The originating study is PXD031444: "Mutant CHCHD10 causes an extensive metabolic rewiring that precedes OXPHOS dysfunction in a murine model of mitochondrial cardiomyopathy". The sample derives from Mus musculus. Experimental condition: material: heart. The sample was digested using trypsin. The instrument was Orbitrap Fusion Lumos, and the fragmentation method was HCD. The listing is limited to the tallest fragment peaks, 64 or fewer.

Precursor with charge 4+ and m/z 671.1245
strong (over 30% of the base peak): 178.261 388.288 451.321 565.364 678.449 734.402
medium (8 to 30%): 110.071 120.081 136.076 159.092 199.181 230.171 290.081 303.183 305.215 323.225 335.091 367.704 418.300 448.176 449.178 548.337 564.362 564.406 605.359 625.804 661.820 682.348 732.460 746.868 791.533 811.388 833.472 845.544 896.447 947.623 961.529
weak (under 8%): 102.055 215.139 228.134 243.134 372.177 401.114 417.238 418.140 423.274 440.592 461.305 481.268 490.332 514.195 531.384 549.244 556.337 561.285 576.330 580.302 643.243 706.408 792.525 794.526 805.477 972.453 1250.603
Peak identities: 451.321 -> y1; 565.364 -> y2; 678.449 -> y3; 791.533 -> y4; 947.623 -> y6; 490.332 -> b2; 605.359 -> b3; 303.183 -> b3^2+; 734.402 -> b4; 367.704 -> b4^2+; 833.472 -> b5; 417.238 -> b5^2+; 961.529 -> b6; 481.268 -> b6^2+; 561.285 -> b7^2+; 1250.603 -> b8; 625.804 -> b8^2+; 682.348 -> b9^2+; 746.868 -> b10^2+; 811.388 -> b11^2+; 896.447 -> b13^2+; 548.337 -> y2-17; 706.408 -> a4; 805.477 -> a5; 215.139 -> int. EI-28; 228.134 -> int. VQ; 243.134 -> int. EI; 290.081 -> int. C(+57.02)E; 372.177 -> int. EIE; 418.140 -> int. QC(+57.02)E; 102.055 -> E immonium; 305.215 -> tag ion
Peptide candidates:
* K(+304.21)GDEVQC(+57.02)EIEELGVIINK(+304.21) (prob. 50%)
* (+304.21)-KGDEVQC(+57.02)EIEELGVIINK(+304.21) (prob. 45%)
Protein's organism: Mus musculus; Observed mass: 2680.469 Da